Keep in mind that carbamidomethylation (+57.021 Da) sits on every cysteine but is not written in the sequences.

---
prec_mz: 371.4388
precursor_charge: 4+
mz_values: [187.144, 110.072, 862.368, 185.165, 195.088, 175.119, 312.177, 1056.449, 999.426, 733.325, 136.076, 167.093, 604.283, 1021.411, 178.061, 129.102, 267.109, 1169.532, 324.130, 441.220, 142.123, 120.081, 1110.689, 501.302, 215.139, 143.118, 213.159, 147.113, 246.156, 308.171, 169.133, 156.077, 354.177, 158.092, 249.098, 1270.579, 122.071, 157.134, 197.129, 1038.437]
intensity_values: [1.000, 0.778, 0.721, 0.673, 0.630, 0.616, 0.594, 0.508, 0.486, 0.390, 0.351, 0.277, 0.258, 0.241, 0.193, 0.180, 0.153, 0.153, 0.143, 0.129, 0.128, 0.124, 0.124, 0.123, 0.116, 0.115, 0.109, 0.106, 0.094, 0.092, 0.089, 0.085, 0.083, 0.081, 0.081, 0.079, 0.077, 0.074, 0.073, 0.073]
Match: VITLGHEEYEHR (almost certain)
Modified residues: none
Mass error: -0.1 ppm
Order taken from the database: V1-I2
Marked peaks: 110.072 immonium H | 136.076 immonium Y | 158.092 y1-NH3 | 167.093 int. GH-CO | 175.119 y1 | 185.165 a2 | 187.144 int. IT-CO | 195.088 int. GH | 197.129 int. IT-H2O | 213.159 b2 | 215.139 int. IT | 249.098 int. HE-H2O | 267.109 int. HE | 308.171 int. LGH | 312.177 y2 | 324.130 int. GHE | 441.220 y3 | 604.283 y4 | 733.325 y5 | 862.368 y6 | 999.426 y7 | 1038.437 y8-H2O | 1056.449 y8 | 1169.532 y9 | 1270.579 y10

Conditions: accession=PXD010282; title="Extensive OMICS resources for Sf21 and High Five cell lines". Organisms in this study: Spodoptera frugiperda and Trichoplusia ni. Sample details: strain: Sf21; material: cells; extract: tryptic peptides, high pH reversed-phase prefractionated; method: MaxQuant Andromeda peak list, HCD FTMS. Cleaved with trypsin. Peaks come from MaxQuant's processed lists, in which most multiply charged fragments are given as 1+.